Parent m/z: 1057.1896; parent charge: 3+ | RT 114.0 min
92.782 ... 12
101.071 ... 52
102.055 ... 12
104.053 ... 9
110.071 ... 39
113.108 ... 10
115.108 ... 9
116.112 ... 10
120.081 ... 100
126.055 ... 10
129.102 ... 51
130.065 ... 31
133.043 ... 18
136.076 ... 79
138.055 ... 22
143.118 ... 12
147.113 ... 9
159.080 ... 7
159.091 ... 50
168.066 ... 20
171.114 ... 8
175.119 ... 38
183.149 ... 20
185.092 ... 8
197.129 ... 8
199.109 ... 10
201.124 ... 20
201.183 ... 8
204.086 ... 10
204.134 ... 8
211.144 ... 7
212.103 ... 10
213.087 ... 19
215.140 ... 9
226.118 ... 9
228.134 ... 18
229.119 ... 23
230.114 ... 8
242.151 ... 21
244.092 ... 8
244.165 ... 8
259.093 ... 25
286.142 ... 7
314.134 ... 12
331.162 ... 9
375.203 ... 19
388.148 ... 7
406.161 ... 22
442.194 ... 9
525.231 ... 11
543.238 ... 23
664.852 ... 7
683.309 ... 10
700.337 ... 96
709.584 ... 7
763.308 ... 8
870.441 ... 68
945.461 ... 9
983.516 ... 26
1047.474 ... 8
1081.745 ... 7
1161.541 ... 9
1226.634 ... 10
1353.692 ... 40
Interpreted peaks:
- 175.12: y1
- 375.20: y3
- 700.34: y6
- 870.44: y8
- 983.52: y9
- 1353.69: y12
- 259.09: b2
- 406.16: b3
- 1047.47: b8
- 683.31: y6-NH3
- 388.15: b3-H2O
- 102.06: a1
- 143.12: int. LG-CO
- 171.11: int. LG
- 183.15: int. LP-CO
- 185.09: int. PS
- 199.11: int. TP
- 201.12: int. VE-CO
- 211.14: int. LP
- 212.10: int. PN
- 213.09: int. PD
- 228.13: int. VQ
- 229.12: int. VE
- 230.11: int. TQ
- 286.14: int. TPS
- 314.13: int. PDT
- 331.16: int. TQT
- 442.19: int. PDTQ
- 543.24: int. PDTQT
- 101.07: imm(Q)
- 120.08: imm(F)
- 159.09: imm(W)
Candidate sequences: {"EEFVQWVELLPDTQTPSWLGLPNNAER with an M+1 precursor": 0.50, "EEFVQWVELLPDTQ[Deamidated]TPSWLGLPNNAER": 0.20, "EEFVQ[Deamidated]WVELLPDTQTPSWLGLPNNAER": 0.20}
Protein's organism: Homo sapiens

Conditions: The sample analysed here came from Homo sapiens. Conditions of this sample: material: exosomes. Enzyme used for proteolysis: trypsin. Acquired with HCD fragmentation.